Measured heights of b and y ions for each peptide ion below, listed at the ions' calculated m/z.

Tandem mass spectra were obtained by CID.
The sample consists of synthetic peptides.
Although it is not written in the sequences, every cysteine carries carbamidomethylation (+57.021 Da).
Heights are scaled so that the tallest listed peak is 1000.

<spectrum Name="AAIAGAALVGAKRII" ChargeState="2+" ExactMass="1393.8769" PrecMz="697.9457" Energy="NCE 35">
<masses>256.1656 327.2027 378.7581 384.2242 401.2871 435.3002 455.2613 470.8188 497.8058 506.3373 526.2984 529.3820 534.8480 570.3666 575.8564 600.4191 626.9086 632.3984 639.3824 657.4406 662.4272 738.4509 756.5090 795.4723 866.5094 869.5931 940.6302 994.6044 1011.6673 1068.6888 1139.7260 1252.8099</masses>
<heights>60 40 10 80 150 10 150 40 20 40 340 140 130 370 490 160 210 300 220 1000 60 200 670 60 50 410 440 20 130 370 180 10</heights>
<label>"b3" "b4" "y7^2" "b5" "y3" "y8^2" "b6" "y9^2" "b12^2" "y10^2" "b7" "y4" "y11^2" "y12^2" "b13^2" "y5" "y13^2" "b14^2" "b8" "y6" "y14^2" "b9" "y7" "b10" "b11" "y8" "y9" "b12" "y10" "y11" "y12" "y13"</label>
</spectrum>

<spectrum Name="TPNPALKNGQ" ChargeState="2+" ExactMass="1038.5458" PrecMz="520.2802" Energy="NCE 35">
<masses>199.1077 313.1506 364.2085 410.2034 418.7349 421.2299 446.2358 447.2456 469.7563 481.2405 559.3198 594.3246 630.3569 722.4196 727.4097 836.4625 841.4526 893.4839</masses>
<heights>400 67 300 67 33 667 333 133 333 133 300 233 200 133 1000 33 200 100</heights>
<label>"b2" "b3" "y7^2" "b4" "b8^2" "y8^2" "y4" "b9^2" "y9^2" "b5" "y5" "b6" "y6" "b7" "y7" "b8" "y8" "b9"</label>
</spectrum>

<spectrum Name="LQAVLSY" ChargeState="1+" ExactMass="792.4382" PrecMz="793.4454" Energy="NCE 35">
<masses>242.1499 269.1132 313.1870 382.1973 412.2554 481.2657 525.3395 552.3028 612.3715 680.3614</masses>
<heights>70 40 190 110 390 370 730 130 1000 20</heights>
<label>"b2" "y2" "b3" "y3" "b4" "y4" "b5" "y5" "b6" "y6"</label>
</spectrum>

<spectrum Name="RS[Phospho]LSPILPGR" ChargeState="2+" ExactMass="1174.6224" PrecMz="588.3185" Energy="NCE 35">
<masses>175.1190 232.1404 311.1414 324.1068 329.1932 367.6835 424.2255 437.1908 442.2773 472.7519 510.2679 524.2228 555.3613 652.4141 734.3597 739.4461 847.4437 852.5302 944.4965 1001.5179 1019.5285</masses>
<heights>40 20 40 140 1000 20 10 10 310 20 20 270 50 630 190 220 680 210 10 60 20</heights>
<label>"y1" "y2" "b5^2" "b2" "y3" "b6^2" "b7^2" "b3" "y4" "b8^2" "y9^2" "b4" "y5" "y6" "b6" "y7" "b7" "y8" "b8" "b9" "y9"</label>
</spectrum>

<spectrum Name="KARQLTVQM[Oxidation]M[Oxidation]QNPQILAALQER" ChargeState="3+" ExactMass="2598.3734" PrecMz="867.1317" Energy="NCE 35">
<masses>304.1616 432.2201 457.2769 463.2825 521.3062 536.8002 545.3042 569.8326 597.3831 610.3179 616.3413 626.8541 674.3472 687.3784 690.8834 698.4308 731.3687 764.4011 779.8951 797.4992 800.4625 837.9188 843.9244 900.4664 901.9480 913.5466 925.5578 951.4822 957.0084 992.5270 1002.0060 1028.0455 1041.6051 1058.5481 1072.5931 1084.5875 1122.5774 1138.6578 1148.6168 1213.1382 1219.6285 1252.7008 1347.6871 1380.7594 1461.7301 1558.7828</masses>
<heights>10 73 21 83 21 83 115 177 31 146 240 42 104 375 104 94 573 73 125 167 583 52 167 198 62 344 156 31 229 167 21 83 94 10 42 104 31 1000 42 115 42 125 31 83 73 10</heights>
<label>"y2" "y3" "y8^2" "b8^2" "y9^2" "b9^2" "y4" "y10^2" "b5" "b10^2" "y5" "y11^2" "b11^2" "y6" "y12^2" "b6" "b12^2" "y13^2" "b13^2" "b7" "y7" "y14^2" "b14^2" "b15^2" "y15^2" "y8" "b8" "y16^2" "b16^2" "b17^2" "y17^2" "b18^2" "y9" "y18^2" "b9" "b19^2" "y19^2" "y10" "b20^2" "b21^2" "b10" "y11" "b11" "y12" "b12" "b13"</label>
</spectrum>

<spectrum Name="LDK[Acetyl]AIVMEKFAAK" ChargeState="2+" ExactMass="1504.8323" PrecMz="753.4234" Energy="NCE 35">
<masses>218.1499 289.1870 399.2238 436.2554 470.2609 471.7519 518.7966 535.7994 554.3152 564.3504 583.3450 639.3679 644.8521 680.3707 682.4134 693.3930 696.8814 813.4539 824.4335 923.5019 942.4965 1036.5859 1070.5914 1107.6230 1217.6599 1277.7286 1288.6970 1359.7341</masses>
<heights>10 40 240 120 240 20 10 20 10 160 190 1000 10 20 110 160 110 50 470 840 80 590 30 320 50 20 100 100</heights>
<label>"y2" "y3" "b3" "y4" "b4" "b8^2" "y9^2" "b9^2" "y10^2" "y5" "b5" "y11^2" "b11^2" "b12^2" "b6" "y6" "y12^2" "b7" "y7" "y8" "b8" "y9" "b9" "y10" "b10" "y11" "b11" "b12"</label>
</spectrum>

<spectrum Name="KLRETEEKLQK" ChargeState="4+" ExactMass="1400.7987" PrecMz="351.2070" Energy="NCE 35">
<masses>147.1128 194.6314 242.1863 258.6788 275.1714 292.4993 314.6925 323.2001 335.5135 338.8575 376.5522 379.2138 388.2554 425.2419 438.2453 443.7351 507.7826 516.3504 564.3246</masses>
<heights>50 70 20 50 30 10 110 270 10 70 20 120 170 1000 40 60 30 20 20</heights>
<label>"y1" "y3^2" "b2" "y4^2" "y2" "y7^3" "b5^2" "y5^2" "y8^3" "b8^3" "b9^3" "b6^2" "y3" "y10^3" "y7^2" "b7^2" "b8^2" "y4" "b9^2"</label>
</spectrum>

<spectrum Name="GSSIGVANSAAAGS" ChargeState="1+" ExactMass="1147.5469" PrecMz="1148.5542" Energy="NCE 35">
<masses>572.3038 577.2576 648.2947 686.3468 747.3632 773.3788 804.3846 844.4159 915.4531 917.4687 986.4902 1004.5007 1043.5116 1091.5327</masses>
<heights>42 97 208 56 28 111 333 264 389 139 1000 139 500 14</heights>
<label>"b7" "y7" "y8" "b8" "y9" "b9" "y10" "b10" "b11" "y11" "b12" "y12" "b13" "y13"</label>
</spectrum>

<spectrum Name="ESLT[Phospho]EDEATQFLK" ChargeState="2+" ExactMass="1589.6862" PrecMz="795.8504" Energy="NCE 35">
<masses>260.1969 330.1660 354.2080 407.2653 476.2427 511.1800 535.3239 540.7640 631.2711 636.3715 640.2225 687.8130 707.4086 731.3291 755.2495 836.4512 884.2921 951.4782 955.3292 1056.3770 1080.5208 1184.4354 1261.5348 1331.5039 1374.6189 1444.5879</masses>
<heights>280 90 30 720 30 80 820 80 690 990 440 420 1000 160 310 430 110 890 80 100 380 70 170 180 50 170</heights>
<label>"y2" "b3" "y6^2" "y3" "y8^2" "b4" "y4" "y9^2" "y10^2" "y5" "b5" "y11^2" "y6" "y12^2" "b6" "y7" "b7" "y8" "b8" "b9" "y9" "b10" "y10" "b11" "y11" "b12"</label>
</spectrum>